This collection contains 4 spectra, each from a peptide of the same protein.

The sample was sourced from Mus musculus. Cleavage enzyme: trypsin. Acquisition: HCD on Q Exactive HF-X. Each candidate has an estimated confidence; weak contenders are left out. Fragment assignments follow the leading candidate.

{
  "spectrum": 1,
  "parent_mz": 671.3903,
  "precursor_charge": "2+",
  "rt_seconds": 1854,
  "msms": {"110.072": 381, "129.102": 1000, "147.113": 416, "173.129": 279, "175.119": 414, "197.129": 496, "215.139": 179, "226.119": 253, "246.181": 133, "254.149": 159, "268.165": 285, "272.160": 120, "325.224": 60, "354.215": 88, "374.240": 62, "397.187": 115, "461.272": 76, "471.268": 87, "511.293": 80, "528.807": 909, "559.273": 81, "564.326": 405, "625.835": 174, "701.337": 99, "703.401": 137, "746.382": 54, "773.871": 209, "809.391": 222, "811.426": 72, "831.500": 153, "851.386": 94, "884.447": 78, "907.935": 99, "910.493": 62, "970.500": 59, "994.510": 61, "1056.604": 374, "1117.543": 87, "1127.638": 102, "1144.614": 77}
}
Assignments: 129.102 y1-H2O, 147.113 y1, 197.129 b2-H2O, 215.139 b2, 226.119 int. PQ, 246.181 y2, 268.165 b3-H2O, 354.215 int. PQK, 374.240 y3, 461.272 y4, 511.293 b5, 528.807 y9^2, 564.326 y10^2, 703.401 y6, 831.500 y7, 1056.604 y9, 1127.638 y10
Peptide call: LTAPQKELSQVK
Estimated confidence: 0.99

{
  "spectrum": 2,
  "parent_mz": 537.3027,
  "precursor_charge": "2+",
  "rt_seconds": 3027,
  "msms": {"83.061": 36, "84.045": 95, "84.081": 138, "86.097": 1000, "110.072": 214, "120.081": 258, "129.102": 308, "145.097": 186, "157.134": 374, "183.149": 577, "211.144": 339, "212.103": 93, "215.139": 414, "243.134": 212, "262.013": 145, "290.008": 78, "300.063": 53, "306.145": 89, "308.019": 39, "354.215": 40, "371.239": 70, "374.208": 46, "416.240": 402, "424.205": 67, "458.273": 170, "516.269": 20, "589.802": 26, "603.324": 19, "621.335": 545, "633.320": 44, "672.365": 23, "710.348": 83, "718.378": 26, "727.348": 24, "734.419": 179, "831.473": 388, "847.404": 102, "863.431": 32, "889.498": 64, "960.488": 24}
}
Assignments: 84.045 E-H2O immonium, 86.097 L/I immonium, 183.149 int. PL-CO, 211.144 int. PL, 215.139 a2, 243.134 b2, 354.215 y3-NH3, 371.239 y3, 374.208 int. PLY, 416.240 y7^2, 458.273 y4, 603.324 y5-H2O, 621.335 y5, 734.419 y6, 831.473 y7
Peptide call: LEPLYSPVR
Estimated confidence: 0.99

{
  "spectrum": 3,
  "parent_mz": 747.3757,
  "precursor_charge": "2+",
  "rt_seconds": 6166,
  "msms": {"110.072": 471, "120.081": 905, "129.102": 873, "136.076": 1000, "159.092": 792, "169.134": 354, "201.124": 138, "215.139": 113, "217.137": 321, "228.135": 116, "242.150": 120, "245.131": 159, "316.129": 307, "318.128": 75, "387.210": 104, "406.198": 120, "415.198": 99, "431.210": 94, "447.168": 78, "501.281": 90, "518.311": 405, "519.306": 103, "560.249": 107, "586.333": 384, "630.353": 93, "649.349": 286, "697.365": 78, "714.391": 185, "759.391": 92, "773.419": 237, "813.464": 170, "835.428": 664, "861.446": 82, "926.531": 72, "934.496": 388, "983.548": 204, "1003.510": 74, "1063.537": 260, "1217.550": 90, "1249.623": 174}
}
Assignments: 120.081 F immonium, 159.092 W immonium, 217.137 a2, 245.131 b2, 316.129 int. WE, 318.128 int. MW, 415.198 int. WEV, 431.210 b3, 447.168 int. MWE, 501.281 y4-NH3, 518.311 y4, 560.249 b4, 649.349 y5, 835.428 y6, 934.496 y7, 1063.537 y8, 1249.623 y9
Peptide call: LMWEVWMPFVR
Estimated confidence: 0.99

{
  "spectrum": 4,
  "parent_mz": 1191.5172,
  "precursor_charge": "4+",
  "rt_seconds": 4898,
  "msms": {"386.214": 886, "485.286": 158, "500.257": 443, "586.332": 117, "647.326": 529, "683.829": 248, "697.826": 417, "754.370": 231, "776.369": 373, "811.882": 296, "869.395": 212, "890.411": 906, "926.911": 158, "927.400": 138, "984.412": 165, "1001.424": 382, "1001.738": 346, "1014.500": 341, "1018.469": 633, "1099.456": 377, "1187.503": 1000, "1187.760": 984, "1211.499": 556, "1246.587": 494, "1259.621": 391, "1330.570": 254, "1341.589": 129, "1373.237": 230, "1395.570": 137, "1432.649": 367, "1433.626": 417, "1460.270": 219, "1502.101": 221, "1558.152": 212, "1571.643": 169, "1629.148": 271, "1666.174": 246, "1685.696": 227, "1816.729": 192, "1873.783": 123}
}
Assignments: 386.214 y3, 500.257 y4, 647.326 y5, 697.826 b12^2, 754.370 b13^2, 776.369 y6, 811.882 b14^2, 869.395 b15^2, 890.411 y7, 926.911 b16^2, 984.412 b17^2, 1001.424 b25^3, 1014.500 b8, 1018.469 y8, 1099.456 b19^2, 1211.499 b30^3, 1246.587 y10, 1432.649 y11, 1558.152 b26^2, 1666.174 b28^2, 1816.729 b30^2
Peptide call: [+42.0106]-SLSHLYRDGEGHLDDDDDDERENFEITDWDLQNEFNPNR
Estimated confidence: 0.98

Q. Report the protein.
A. Tuftelin-interacting protein 11 (Tfip11, Q9ERA6).

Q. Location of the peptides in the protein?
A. SLSHLYRDGEGHLDDDDDDERENFEITDWDLQNEFNPNR (2-40), LTAPQKELSQVK (257-268), LMWEVWMPFVR (481-491), LEPLYSPVR (564-572).

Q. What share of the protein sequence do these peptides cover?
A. covered=71; length=838 residues; coverage=8%